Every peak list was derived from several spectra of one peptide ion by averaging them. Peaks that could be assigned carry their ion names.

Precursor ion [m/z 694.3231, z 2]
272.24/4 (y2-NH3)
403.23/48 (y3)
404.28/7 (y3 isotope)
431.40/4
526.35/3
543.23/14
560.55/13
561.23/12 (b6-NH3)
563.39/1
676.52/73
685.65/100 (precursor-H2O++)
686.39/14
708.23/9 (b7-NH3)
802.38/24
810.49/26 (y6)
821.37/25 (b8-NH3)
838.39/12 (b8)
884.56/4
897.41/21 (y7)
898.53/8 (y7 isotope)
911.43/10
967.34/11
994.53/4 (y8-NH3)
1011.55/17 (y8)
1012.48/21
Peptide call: GFGDNSFLFNNR
Confidence: 99%
Modifications: none
Molecular formula: C62H86N18O19
Stretches of unproven order: G1-D4, F7-L8, N10-R12

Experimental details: Material from Plasmodium falciparum was analysed. Fragmentation used: CID. Low-resolution MS/MS; allow 0.5 m/z on fragment masses.